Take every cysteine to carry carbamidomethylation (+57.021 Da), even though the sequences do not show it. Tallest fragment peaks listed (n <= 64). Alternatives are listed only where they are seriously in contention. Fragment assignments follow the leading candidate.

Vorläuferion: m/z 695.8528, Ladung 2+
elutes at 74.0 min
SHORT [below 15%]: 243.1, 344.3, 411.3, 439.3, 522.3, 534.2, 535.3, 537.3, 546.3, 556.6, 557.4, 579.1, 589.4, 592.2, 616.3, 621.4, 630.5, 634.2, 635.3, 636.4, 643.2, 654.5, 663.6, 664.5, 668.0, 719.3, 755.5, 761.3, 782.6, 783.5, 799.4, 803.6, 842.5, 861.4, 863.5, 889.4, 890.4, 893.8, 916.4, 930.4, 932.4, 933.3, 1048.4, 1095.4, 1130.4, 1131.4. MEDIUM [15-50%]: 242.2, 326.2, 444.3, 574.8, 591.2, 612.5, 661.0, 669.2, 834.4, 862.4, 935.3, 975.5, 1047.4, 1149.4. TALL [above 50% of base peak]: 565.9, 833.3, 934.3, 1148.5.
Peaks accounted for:
ion	m/z
y2	242.2
y5	591.2
y6	719.3
y7	833.3
y8	934.3
y9	1047.4
y10	1148.5
y10^2+	574.8
y10-H2O^2+	565.9
b4-H2O	439.3
b10-H2O or y10-NH3	1131.4
y5 iso1	592.2
y7 iso1	834.4
y8 iso1	935.3
y9 iso1	1048.4
Candidate sequences:
  LETLTNQFSDSK[+8.0142] (0.99)
Modifications: a heavy SILAC label on K12
Elemental formula: C53[13C]6H95N13[15N]2O23
Calculated monoisotopic mass: 1389.6867 Da
Precursor error: +3.1 ppm
Source protein: ELKS/Rab6-interacting/CAST family member 1 (ERC1, Q8IUD2)
Location: 489-500
Taxon: Homo sapiens
Observed mass: 1389.691 Da
Residues the ladder does not order: L1-E2, F8-D10, S11-K12

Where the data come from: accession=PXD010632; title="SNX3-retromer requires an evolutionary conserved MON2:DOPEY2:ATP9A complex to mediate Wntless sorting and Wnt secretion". The sample was prepared from Homo sapiens. Conditions of this sample: strain: RPE-1; material: cell lysate; extract: GFP nanotrap immunoprecipitation; silac channels: GFP (light), GFP-SNX3 (medium), GFP-SNX12 (heavy). Proteins were subjected to digestion with trypsin. The fragmentation method was CID, and the measurements were made on LTQ Orbitrap Velos. MS2 resolution: low (0.5 m/z tolerance).